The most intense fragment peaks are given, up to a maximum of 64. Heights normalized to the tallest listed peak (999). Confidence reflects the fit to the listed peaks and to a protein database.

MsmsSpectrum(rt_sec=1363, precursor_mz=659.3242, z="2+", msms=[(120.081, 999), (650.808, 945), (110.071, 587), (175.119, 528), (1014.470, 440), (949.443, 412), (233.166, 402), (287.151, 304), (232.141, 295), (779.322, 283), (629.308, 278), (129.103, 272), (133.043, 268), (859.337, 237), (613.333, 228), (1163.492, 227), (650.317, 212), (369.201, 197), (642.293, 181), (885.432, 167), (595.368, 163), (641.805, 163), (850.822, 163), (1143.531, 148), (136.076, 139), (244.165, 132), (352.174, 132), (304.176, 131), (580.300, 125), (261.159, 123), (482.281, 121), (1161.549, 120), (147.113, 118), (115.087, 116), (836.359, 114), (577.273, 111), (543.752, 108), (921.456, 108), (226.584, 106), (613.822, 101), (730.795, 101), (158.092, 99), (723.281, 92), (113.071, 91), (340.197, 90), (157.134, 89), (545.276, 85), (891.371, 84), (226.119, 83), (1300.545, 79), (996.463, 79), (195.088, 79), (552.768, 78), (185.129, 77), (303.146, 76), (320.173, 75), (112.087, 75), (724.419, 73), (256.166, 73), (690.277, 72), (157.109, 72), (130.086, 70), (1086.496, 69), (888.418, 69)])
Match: no confident match

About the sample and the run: Source organism: Arabidopsis thaliana. The sample: strain: Col-0; genotype: wild type; treatment: 15N metabolic labelling. The peptides result from digestion with trypsin. Run on Orbitrap Exploris 240, fragmented with HCD.